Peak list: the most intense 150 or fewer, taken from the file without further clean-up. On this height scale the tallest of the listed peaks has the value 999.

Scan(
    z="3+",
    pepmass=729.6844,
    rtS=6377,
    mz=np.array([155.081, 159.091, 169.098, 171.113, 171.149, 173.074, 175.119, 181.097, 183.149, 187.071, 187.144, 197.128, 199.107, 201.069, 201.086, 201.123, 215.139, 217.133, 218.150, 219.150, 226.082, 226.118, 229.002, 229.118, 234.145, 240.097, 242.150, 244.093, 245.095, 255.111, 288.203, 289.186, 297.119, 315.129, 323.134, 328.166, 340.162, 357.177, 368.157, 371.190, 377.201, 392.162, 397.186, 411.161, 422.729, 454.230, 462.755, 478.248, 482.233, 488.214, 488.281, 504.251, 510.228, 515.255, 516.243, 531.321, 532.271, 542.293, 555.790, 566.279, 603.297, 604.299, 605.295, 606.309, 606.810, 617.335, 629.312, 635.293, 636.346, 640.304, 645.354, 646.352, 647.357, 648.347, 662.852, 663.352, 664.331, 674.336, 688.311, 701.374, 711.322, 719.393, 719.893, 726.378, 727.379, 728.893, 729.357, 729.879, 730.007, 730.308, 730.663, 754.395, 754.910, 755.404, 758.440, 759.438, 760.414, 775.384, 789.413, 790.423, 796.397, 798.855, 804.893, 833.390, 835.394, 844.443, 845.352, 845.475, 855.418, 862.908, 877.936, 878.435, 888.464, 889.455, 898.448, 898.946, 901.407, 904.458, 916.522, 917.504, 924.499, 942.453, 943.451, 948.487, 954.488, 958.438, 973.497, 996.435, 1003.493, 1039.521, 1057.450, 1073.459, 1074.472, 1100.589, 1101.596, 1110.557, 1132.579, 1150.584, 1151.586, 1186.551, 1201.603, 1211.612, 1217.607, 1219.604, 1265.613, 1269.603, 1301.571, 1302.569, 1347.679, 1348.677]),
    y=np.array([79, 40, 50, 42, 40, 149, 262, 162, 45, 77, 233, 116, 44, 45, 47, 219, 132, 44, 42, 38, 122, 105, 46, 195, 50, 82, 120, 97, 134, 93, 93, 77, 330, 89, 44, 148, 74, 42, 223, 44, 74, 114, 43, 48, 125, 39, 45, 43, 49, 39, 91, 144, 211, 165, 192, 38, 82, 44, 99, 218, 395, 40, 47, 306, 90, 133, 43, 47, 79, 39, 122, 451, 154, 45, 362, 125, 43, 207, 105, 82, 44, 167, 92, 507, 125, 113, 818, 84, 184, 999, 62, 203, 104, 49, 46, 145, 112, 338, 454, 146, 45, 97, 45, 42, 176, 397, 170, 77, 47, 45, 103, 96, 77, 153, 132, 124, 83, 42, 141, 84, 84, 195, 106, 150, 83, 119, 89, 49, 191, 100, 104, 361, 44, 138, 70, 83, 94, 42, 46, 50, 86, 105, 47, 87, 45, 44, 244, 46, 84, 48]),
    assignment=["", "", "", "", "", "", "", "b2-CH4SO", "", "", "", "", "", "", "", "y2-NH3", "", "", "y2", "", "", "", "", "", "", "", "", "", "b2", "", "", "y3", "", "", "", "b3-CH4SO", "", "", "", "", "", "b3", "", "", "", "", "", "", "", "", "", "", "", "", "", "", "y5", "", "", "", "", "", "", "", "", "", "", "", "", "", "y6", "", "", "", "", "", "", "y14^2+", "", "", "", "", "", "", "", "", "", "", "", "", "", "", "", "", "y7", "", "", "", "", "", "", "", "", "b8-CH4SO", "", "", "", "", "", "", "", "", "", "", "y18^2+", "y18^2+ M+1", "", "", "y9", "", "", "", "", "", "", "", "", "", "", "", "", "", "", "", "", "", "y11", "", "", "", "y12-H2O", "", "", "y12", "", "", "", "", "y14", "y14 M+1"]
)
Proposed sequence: M(ox)PFPVN(deam)HGASSEGTLLQDAAK
Confidence: 0.50
Lower-ranked matches: MP(ox)FPVN(deam)HGASSEGTLLQDAAK [0.30]
The peaks do not settle the modification site.

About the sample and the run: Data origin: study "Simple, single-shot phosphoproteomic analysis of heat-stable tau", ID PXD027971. The study covers Macaca mulatta and Rattus norvegicus. The sample: material: dorsolateral prefrontal cortex; time: 25.3 years of age; age group: aged; extract: heat-stable fraction, total lysate (unenriched). The proteins had been digested by trypsin. Source instrument: Q Exactive.